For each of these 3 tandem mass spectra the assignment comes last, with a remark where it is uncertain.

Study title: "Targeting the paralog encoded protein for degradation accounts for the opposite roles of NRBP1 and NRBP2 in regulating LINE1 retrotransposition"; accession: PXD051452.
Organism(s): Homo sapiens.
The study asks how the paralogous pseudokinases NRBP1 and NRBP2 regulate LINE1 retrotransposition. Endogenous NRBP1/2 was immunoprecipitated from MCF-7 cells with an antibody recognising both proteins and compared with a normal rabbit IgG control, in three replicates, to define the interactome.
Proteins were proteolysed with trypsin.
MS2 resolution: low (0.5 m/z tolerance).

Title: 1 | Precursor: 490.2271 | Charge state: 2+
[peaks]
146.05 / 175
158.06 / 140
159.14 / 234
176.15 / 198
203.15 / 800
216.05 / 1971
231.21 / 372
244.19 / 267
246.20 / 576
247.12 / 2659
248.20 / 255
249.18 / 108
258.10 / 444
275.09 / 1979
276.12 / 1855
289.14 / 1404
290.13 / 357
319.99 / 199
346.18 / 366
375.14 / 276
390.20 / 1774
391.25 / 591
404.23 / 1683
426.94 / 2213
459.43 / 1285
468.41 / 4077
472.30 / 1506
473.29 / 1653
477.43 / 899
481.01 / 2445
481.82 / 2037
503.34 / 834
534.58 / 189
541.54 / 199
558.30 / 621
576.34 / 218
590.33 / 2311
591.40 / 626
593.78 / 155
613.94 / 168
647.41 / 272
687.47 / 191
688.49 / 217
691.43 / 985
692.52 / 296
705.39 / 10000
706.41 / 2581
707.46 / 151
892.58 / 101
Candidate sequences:
1. [+26.0157]-TFDSVDNR | 80%
Identified fragments:
a_2	247.12
b_2	275.09
y_2	289.14
b_3	390.20
b_3 isotope	391.25
y_3	404.23
y_7^2+	426.94
p-H2O^2+	481.01
y_4	503.34
b_5-H2O	558.30
b_5	576.34
y_5	590.33
y_5 isotope	591.40
b_6	691.43
b_6 isotope	692.52
y_6	705.39
y_6 isotope	706.41

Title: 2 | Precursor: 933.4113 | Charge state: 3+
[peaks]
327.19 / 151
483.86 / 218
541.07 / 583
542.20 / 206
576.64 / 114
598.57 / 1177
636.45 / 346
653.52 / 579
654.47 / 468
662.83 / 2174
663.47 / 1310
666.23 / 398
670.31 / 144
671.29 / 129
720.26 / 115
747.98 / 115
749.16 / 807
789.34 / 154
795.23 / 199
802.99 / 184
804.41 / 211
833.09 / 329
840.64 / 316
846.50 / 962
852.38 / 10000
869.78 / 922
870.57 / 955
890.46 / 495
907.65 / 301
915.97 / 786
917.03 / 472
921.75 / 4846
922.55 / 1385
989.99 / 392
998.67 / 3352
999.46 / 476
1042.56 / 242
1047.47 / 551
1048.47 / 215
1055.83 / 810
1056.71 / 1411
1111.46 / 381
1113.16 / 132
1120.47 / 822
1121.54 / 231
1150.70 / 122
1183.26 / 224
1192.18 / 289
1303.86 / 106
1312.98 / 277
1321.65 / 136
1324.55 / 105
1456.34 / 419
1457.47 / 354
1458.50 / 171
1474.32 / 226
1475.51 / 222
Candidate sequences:
1. EDGNE[+14.0157]EDKENQGDETQGQQPPQRR | 70%
2. E[+14.0157]DGNEEDKENQGDETQGQQPPQRR | 15%
Taxon: Homo sapiens
Identified fragments (best match):
y_8^2+	483.86
b_5-H2O	541.07
y_10^2+	598.57
y_5-NH3	636.45
y_5	653.52
y_11^2+	662.83
y_17^3+	666.23
y_13^2+	749.16
y_22-H2O^3+ or y_22-NH3^3+	846.50
y_22^3+	852.38
y_23^3+	890.46
y_17^2+	998.67
y_18^2+	1055.83
y_19-H2O^2+	1111.46
y_19^2+	1120.47
y_20-H2O^2+	1183.26
y_20^2+	1192.18

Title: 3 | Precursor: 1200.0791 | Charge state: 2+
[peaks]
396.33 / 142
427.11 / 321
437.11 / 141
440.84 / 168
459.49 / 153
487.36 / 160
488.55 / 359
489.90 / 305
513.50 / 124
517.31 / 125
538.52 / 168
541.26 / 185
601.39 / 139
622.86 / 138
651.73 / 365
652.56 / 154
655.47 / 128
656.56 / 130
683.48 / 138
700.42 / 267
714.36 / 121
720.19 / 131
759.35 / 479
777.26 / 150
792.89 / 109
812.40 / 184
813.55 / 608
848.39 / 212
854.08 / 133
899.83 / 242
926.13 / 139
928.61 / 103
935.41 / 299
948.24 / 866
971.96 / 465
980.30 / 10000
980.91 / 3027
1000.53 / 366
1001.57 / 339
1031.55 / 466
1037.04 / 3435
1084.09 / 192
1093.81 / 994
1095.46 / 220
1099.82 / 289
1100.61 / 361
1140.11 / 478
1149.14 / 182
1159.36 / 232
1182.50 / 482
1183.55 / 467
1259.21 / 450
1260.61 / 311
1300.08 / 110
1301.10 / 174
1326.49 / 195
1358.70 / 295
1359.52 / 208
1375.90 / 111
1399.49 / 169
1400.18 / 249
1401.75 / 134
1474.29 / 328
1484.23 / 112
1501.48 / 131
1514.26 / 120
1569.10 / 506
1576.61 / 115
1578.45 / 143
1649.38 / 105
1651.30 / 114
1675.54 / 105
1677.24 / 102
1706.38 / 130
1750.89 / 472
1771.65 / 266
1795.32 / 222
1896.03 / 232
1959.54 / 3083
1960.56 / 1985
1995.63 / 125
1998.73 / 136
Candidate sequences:
1. DVLLPGEW[+15.9949]DVC[+57.0215]VTSYEM[+15.9949]LIK | 50%
2. DVLLP[+15.9949]GEWDVC[+57.0215]VTSYEM[+15.9949]LIK | 35%
Taxon: Homo sapiens
Identified fragments (best match):
y_16^2+	980.30
y_8	1000.53
y_11	1358.70
y_11 isotope	1359.52
b_15	1750.89